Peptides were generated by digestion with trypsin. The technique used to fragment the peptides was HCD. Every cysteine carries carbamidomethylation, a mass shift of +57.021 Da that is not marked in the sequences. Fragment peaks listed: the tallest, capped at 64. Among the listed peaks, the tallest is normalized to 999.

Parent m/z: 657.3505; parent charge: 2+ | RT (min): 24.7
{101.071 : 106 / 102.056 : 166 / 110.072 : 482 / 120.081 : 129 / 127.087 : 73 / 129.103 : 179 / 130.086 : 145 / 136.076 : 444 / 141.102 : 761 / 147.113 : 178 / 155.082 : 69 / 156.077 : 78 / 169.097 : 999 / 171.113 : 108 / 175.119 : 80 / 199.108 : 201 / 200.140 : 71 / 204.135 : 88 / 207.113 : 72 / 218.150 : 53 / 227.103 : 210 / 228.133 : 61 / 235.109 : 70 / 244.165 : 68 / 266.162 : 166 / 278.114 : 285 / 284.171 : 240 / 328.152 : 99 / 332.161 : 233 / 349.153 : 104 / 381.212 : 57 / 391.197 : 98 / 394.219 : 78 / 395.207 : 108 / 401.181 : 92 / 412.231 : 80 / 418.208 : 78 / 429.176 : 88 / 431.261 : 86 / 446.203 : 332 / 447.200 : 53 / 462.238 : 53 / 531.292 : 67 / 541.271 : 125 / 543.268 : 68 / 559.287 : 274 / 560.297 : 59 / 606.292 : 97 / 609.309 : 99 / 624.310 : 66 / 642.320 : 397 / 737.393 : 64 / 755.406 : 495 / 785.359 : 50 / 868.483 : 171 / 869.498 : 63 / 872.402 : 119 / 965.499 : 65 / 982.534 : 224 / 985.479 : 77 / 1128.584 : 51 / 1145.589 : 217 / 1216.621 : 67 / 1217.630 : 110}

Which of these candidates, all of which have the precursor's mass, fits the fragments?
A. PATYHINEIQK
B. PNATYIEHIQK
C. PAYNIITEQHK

C = PAYNIITEQHK. The number of matched b and y ions is 4 for A, 2 for B and 14 for C.

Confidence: firm, 99%
Peak identities: 101.071 is Imm-Q; 102.056 is Imm-E; 110.072 is Imm-H; 129.103 is y(1)-H2O; 130.086 is y(1)-NH3; 136.076 is Imm-Y; 141.102 is a(2); 147.113 is y(1); 169.097 is b(2); 200.140 is int NI-CO; 207.113 is int AY-CO; 228.133 is int NI; 235.109 is int AY; 266.162 is y(2)-H2O; 278.114 is int YN; 284.171 is y(2); 332.161 is b(3); 349.153 is int AYN; 391.197 is int YNI; 394.219 is y(3)-H2O; 395.207 is y(3)-NH3; 412.231 is y(3); 418.208 is a(4); 429.176 is b(4)-NH3; 446.203 is b(4); 462.238 is int AYNI; 531.292 is a(5); 541.271 is y(4); 559.287 is b(5); 624.310 is y(5)-H2O; 642.320 is y(5); 737.393 is y(6)-H2O; 755.406 is y(6); 868.483 is y(7); 965.499 is y(8)-NH3; 982.534 is y(8); 1128.584 is y(9)-NH3; 1145.589 is y(9); 1216.621 is y(10)